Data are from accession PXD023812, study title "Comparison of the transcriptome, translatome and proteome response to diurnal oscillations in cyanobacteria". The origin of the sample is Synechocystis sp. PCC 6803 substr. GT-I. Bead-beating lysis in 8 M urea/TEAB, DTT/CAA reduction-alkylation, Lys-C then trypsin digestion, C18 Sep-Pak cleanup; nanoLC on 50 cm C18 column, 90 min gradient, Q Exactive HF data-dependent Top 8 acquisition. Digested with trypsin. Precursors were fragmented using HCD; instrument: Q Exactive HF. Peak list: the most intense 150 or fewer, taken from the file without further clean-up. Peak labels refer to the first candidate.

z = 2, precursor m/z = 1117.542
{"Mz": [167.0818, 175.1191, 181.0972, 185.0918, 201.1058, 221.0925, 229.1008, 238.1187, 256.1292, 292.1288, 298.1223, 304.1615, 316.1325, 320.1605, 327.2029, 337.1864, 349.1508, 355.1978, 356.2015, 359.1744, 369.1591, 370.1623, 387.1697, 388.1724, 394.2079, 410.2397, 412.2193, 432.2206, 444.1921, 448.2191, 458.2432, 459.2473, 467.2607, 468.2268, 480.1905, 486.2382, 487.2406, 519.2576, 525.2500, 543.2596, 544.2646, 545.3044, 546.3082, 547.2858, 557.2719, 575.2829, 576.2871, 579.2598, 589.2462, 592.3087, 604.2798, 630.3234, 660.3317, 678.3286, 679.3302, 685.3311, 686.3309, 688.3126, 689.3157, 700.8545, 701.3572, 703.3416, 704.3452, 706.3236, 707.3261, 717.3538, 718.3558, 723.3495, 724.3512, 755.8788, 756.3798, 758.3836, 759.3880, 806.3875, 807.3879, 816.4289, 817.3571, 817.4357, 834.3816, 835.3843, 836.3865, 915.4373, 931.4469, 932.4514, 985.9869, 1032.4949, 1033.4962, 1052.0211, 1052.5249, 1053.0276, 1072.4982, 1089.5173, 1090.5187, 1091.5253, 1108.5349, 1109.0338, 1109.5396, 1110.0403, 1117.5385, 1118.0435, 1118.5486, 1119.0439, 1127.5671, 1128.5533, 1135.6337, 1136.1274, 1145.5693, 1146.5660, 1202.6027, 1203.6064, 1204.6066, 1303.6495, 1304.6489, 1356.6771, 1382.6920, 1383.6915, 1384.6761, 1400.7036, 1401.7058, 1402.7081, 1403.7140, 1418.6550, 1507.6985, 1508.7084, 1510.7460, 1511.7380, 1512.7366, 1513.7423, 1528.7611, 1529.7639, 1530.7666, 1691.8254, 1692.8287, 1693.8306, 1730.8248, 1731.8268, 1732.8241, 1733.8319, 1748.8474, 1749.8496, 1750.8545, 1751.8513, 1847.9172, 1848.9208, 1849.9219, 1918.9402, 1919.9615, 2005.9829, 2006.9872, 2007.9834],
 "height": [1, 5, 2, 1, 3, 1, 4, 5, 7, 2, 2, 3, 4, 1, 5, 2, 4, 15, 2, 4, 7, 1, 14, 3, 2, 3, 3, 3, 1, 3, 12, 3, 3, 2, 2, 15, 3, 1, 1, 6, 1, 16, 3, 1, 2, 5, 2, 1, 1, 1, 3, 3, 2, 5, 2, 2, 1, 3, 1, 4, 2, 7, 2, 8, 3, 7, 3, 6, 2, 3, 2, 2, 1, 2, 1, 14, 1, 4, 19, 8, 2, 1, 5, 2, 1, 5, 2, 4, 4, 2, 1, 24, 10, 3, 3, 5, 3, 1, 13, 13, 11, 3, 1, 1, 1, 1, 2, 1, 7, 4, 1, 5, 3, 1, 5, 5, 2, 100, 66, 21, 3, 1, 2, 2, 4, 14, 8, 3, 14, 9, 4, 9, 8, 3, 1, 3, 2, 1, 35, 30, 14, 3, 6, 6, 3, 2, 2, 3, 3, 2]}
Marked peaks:
175.1191	y1
304.1615	y2
432.2206	y3
545.3044	y4
660.3317	y5
717.3538	y6
816.4289	y7
1089.5173	y10
1400.7036	y13
700.8545	y13++
1528.7611	y14
1691.8254	y15
1748.8474	y16
1847.9172	y17
1918.9402	y18
2005.9829	y19
1052.0211	y20++
229.1008	b2
316.1325	b3
387.1697	b4
486.2382	b5
543.2596	b6
706.3236	b7
834.3816	b8
1145.5693	b11
1418.6550	b14
1072.4982	y10-NH3
1382.6920	y13-H2O
1510.7460	y14-H2O
1511.7380	y14-NH3
755.8788	y14-H2O++
1730.8248	y16-H2O
1731.8268	y16-NH3
298.1223	b3-H2O
369.1591	b4-H2O
468.2268	b5-H2O
525.2500	b6-H2O
688.3126	b7-H2O
817.3571	b8-NH3
201.1058	a2
359.1744	a4
458.2432	a5
678.3286	a7
806.3875	a8
1108.5349	precursor-H2O++
1109.0338	precursor-NH3++
1117.5385	precursor++
167.0818	internal PS-H2O
185.0918	internal PS
221.0925	internal GY
238.1187	internal PSA-H2O
256.1292	internal PSA
292.1288	internal YQ
320.1605	internal VGY
349.1508	internal GYQ
355.1978	internal PSAV
412.2193	internal PSAVG
448.2191	internal VGYQ
575.2829	internal PSAVGY
356.2015	internal PSAV isotope
370.1623	b4-H2O isotope
388.1724	b4 isotope
459.2473	a5 isotope
487.2406	b5 isotope
544.2646	b6 isotope
546.3082	y4 isotope
576.2871	internal PSAVGY isotope
679.3302	a7 isotope
689.3157	b7-H2O isotope
701.3572	y13++ isotope
707.3261	b7 isotope
718.3558	y6 isotope
756.3798	y14-H2O++ isotope
807.3879	a8 isotope
817.4357	y7 isotope
835.3843	b8 isotope
836.3865	b8 2nd isotope
1052.5249	y20++ isotope
1053.0276	y20++ 2nd isotope
1090.5187	y10 isotope
1091.5253	y10 2nd isotope
1109.5396	precursor-NH3++ isotope
1110.0403	precursor-NH3++ 2nd isotope
1118.0435	precursor++ isotope
1118.5486	precursor++ 2nd isotope
1119.0439	precursor++ 3rd isotope
1146.5660	b11 isotope
1383.6915	y13-H2O isotope
1401.7058	y13 isotope
1402.7081	y13 2nd isotope
1403.7140	y13 3rd isotope
1512.7366	y14-NH3 isotope
1513.7423	y14-NH3 2nd isotope
1529.7639	y14 isotope
1530.7666	y14 2nd isotope
1692.8287	y15 isotope
1693.8306	y15 2nd isotope
1732.8241	y16-NH3 isotope
1733.8319	y16-NH3 2nd isotope
1749.8496	y16 isotope
1750.8545	y16 2nd isotope
1751.8513	y16 3rd isotope
1848.9208	y17 isotope
1849.9219	y17 2nd isotope
2006.9872	y19 isotope
2007.9834	y19 2nd isotope
Candidates, best first: {"MPSAVGYQPTLGTDVGDLQER": "almost certain, 99%"}
Share of listed intensity explained: 88%; Species: Synechocystis sp.